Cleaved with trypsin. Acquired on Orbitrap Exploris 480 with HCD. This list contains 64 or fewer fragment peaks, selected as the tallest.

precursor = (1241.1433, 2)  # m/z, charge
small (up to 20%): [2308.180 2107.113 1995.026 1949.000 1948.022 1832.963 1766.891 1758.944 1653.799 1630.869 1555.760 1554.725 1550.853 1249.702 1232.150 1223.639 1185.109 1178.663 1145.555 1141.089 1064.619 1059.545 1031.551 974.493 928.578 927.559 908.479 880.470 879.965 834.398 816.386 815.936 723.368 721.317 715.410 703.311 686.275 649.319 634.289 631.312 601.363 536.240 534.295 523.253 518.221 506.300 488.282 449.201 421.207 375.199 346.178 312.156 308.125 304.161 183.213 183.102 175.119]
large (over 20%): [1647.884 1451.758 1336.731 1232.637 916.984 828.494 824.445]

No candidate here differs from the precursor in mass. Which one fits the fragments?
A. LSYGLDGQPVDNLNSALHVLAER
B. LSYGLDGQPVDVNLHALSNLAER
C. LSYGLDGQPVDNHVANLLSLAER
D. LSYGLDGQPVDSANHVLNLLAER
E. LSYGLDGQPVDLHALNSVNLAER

Candidate D. Totals of matched b and y ions: 21 for A, 21 for B, 21 for C, 30 for D and 22 for E.

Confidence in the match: 0.99
Fragment matches:
- 175.119: y1
- 304.161: y2
- 375.199: y3
- 488.282: y4
- 601.363: y5
- 715.410: y6
- 828.494: y7
- 927.559: y8
- 1064.619: y9
- 1178.663: y10
- 1249.702: y11
- 1336.731: y12
- 1451.758: y13
- 1550.853: y14
- 1647.884: y15
- 824.445: y15++
- 1832.963: y17
- 916.984: y17++
- 974.493: y18++
- 1059.545: y20++
- 1141.089: y21++
- 421.207: b4
- 534.295: b5
- 649.319: b6
- 834.398: b8
- 1145.555: b11
- 1554.725: b15
- 1653.799: b16
- 1766.891: b17
- 2107.113: b20
- 1630.869: y15-NH3
- 815.936: y15-NH3++
- 879.965: y16-NH3++
- 908.479: y17-NH3++
- 346.178: b3-H2O
- 631.312: b6-H2O
- 816.386: b8-H2O
- 506.300: a5
- 1232.150: parent-H2O++
- 1232.637: parent-NH3++
- 308.125: SYG internal
- 312.156: PVD internal
- 449.201: YGLD internal
- 880.470: y16-NH3++ 13C